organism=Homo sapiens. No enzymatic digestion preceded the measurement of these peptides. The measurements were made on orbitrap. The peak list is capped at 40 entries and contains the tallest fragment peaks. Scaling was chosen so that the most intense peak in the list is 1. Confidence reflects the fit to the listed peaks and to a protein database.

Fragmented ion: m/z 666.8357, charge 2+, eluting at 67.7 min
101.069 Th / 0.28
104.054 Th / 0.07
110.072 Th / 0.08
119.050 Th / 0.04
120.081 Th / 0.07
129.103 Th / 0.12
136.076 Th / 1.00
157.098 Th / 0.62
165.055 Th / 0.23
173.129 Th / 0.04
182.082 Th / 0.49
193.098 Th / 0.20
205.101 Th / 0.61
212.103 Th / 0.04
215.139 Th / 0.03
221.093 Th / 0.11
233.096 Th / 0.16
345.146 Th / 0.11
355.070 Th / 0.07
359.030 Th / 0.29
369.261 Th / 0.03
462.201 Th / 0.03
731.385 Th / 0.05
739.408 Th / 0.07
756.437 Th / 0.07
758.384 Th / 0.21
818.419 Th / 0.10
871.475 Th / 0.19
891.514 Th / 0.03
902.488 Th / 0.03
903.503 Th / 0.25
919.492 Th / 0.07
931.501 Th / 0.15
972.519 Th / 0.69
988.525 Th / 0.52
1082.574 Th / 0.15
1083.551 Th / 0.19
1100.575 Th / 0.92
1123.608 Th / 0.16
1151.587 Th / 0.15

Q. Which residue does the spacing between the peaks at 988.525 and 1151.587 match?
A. That is a gap of 163.062, so it matches tyrosine (Y) (residue mass 163.063).

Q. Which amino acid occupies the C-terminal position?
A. Tyrosine, i.e. Y.

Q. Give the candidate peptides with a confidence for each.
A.
1. TMQTIRSIGYY [very strong, 99%]

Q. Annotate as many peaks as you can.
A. 104.054: immonium M, 136.076: immonium Y, 182.082: y1, 193.098: GY-CO internal, 205.101: a2, 215.139: TI internal, 221.093: GY internal, 233.096: b2, 345.146: y2, 462.201: b4, 731.385: b6, 758.384: y6, 818.419: b7, 871.475: y7, 903.503: a8, 931.501: b8, 972.519: y8, 988.525: b9, 1082.574: y9-H2O, 1083.551: y9-NH3, 1100.575: y9, 1151.587: b10